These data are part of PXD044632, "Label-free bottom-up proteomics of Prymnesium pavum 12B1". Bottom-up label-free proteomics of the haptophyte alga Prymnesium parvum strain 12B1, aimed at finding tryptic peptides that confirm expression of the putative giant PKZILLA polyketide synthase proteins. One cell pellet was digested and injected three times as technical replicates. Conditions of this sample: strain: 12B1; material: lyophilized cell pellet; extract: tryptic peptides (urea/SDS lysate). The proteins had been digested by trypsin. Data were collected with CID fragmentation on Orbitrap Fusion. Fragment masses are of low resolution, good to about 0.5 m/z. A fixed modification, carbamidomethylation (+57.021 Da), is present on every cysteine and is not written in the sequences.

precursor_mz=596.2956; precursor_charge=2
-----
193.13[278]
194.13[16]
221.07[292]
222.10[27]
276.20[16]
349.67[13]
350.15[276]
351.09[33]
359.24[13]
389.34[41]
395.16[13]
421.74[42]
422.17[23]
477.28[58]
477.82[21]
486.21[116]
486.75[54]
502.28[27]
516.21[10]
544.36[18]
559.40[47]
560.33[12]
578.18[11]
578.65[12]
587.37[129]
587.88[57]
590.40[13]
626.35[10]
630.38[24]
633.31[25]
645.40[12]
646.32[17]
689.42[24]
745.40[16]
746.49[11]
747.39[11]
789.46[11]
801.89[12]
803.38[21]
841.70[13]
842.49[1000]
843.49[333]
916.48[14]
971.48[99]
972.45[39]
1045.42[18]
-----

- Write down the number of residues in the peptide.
  11 amino acid residues.

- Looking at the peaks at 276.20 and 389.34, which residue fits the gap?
  Between the peaks lies a gap of 113.14, matching leucine or isoleucine (L/I), for which the residue mass is 113.08.

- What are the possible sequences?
  GYEPDAGLLEK - 99%

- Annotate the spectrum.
  276.20 (y2) | 389.34 (y3) | 502.28 (y4) | 559.40 (y5) | 630.38 (y6) | 842.49 (y8) | 421.74 (y8²⁺) | 971.48 (y9) | 486.21 (y9²⁺) | 221.07 (b2) | 350.15 (b3) | 633.31 (b6) | 803.38 (b8) | 916.48 (b9) | 477.28 (y9-H2O²⁺) | 193.13 (a2) | 587.37 (precursor-H2O²⁺) | 351.09 (b3 13C) | 560.33 (y5 13C) | 843.49 (y8 13C) | 972.45 (y9 13C)

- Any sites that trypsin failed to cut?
  None.

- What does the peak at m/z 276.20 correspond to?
  The peak at m/z 276.20 is the ion y2, which here means the last 2 residues (EK), charge 1+.